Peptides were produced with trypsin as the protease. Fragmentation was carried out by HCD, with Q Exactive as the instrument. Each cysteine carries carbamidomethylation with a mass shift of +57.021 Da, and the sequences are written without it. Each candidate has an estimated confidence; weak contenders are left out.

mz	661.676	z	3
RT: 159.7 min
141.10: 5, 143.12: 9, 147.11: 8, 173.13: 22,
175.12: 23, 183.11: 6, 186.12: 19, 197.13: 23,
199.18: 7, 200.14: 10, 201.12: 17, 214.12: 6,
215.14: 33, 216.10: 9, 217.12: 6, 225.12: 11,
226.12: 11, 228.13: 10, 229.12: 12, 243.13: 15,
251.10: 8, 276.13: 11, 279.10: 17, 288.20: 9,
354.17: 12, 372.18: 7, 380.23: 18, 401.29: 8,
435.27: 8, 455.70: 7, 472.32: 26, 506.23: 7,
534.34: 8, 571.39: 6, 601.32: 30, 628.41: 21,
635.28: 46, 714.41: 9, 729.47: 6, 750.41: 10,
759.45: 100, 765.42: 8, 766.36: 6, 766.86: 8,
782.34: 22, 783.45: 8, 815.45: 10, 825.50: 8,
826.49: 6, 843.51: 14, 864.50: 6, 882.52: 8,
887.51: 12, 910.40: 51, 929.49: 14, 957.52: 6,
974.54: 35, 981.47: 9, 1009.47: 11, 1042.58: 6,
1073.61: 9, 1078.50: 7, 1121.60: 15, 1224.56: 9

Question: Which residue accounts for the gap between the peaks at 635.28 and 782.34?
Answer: The gap comes to 147.06. The residue that fits is phenylalanine (F), residue mass 147.07.

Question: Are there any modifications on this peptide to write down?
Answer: No, nothing to report.

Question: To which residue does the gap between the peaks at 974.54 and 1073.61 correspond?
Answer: The gap comes to 99.07. The residue that fits is valine (V), residue mass 99.07.

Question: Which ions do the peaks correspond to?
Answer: 175.12 y1 +R; 435.27 y3 +IF; 534.34 y4 +V; 759.45 y6 +PQ; 380.23 y6^2; 887.51 y7 +Q; 974.54 y8 +S; 1073.61 y9 +V; 506.23 b4; 635.28 b5 +E; 782.34 b6 +F; 910.40 b7 +Q; 455.70 b7^2; 1009.47 b8 +V; 1224.56 b10 +SQ; 957.52 y8-17; 1078.50 b9-18; 766.36 b13-17^2; 200.14 int. QV-28; 216.10 int. SQ; 226.12 int. QP; 228.13 int. QV; 276.13 int. FQ; 766.86 b13-17^2 M+1

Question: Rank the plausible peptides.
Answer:
* REGYEFQVSQPQVIFR | very strong
Looks chimeric with: YDLNTLPDELK, charge 2, m/z 660.84; its peaks: 147.11 y1; 279.10 b2; 601.32 y5; 714.41 y6; 815.45 y7; 929.49 y8; 1042.58 y9